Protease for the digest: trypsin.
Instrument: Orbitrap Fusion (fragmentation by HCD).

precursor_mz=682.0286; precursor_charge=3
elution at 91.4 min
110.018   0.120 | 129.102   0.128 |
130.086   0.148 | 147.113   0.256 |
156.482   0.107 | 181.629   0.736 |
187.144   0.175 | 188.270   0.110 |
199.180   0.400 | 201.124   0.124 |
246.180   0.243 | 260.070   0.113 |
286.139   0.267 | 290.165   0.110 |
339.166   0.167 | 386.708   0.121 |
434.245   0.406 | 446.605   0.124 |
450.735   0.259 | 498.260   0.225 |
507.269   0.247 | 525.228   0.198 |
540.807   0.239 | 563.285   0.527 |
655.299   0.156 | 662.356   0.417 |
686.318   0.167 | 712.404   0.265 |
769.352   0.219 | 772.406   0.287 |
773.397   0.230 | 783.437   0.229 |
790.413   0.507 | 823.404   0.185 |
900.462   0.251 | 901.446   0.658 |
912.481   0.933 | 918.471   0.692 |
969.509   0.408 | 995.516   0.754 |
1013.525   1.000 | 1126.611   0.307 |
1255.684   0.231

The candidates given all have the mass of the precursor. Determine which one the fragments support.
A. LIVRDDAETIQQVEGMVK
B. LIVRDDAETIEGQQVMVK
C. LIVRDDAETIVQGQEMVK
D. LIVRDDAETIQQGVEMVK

The answer is A.

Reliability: 99%
Fragment assignments: 129.102 = y(1)-H2O, 130.086 = y(1)-NH3, 147.113 = y(1), 199.180 = a(2), 246.180 = y(2), 286.139 = int(VEG), 386.708 = y(7)-H2O^2+, 434.245 = y(4), 450.735 = y(8)-H2O^2+, 498.260 = b(9)-H2O^2+, 507.269 = b(9)^2+, 563.285 = y(5), 662.356 = y(6), 712.404 = b(6), 772.406 = y(7)-H2O, 783.437 = b(7), 790.413 = y(7), 900.462 = y(8)-H2O, 901.446 = y(8)-NH3, 912.481 = b(8), 918.471 = y(8), 995.516 = b(9)-H2O, 1013.525 = b(9), 1126.611 = b(10)